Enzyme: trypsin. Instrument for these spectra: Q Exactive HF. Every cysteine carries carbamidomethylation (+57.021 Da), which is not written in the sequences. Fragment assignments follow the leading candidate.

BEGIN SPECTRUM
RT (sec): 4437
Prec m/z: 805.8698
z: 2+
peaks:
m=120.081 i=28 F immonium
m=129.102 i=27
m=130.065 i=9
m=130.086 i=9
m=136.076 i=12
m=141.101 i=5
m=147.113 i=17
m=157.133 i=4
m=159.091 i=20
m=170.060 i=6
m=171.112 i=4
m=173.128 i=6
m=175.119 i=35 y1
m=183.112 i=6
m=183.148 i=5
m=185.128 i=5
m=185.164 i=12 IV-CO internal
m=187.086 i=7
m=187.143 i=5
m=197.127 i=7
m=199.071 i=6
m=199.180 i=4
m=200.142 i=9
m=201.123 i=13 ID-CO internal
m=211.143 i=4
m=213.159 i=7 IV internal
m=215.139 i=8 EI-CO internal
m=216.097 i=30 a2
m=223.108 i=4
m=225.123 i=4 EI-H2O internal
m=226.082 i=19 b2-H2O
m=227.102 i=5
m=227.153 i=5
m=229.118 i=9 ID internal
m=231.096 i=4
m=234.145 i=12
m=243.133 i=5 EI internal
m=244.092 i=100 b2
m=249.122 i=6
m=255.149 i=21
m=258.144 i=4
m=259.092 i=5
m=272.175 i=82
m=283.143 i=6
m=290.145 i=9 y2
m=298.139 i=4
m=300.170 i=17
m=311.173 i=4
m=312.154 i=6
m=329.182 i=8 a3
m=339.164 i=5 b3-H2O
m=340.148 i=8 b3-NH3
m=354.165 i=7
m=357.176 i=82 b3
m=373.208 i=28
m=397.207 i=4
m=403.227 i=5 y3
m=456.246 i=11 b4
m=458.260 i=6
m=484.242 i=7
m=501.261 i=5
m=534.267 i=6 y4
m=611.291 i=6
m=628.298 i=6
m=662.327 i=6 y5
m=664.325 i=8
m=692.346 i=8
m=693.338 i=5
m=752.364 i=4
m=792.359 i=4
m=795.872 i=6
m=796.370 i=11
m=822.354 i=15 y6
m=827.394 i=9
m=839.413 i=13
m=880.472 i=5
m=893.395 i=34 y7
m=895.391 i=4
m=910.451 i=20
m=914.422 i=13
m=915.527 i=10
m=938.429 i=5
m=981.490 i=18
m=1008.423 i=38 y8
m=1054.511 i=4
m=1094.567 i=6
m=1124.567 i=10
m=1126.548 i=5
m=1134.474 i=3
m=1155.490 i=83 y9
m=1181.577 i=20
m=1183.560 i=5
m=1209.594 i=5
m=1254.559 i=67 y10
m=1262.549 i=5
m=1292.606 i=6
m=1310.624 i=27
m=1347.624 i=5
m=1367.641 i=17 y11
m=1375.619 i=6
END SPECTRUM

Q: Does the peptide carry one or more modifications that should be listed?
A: No modification to report.

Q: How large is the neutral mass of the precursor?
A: That works out to 1609.725 Da: (m/z − 1.00728) × 2.

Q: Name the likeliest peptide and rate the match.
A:
* NEIVFDACQMIDR [secure, 99%]
Looks chimeric with: WIEGPLSYYQPEK (2+), giving y1 147.11, b2 300.17, y3 373.21, y5 664.33, y6 827.39, y7 914.42, y9 1124.57, y10 1181.58, y11 1310.62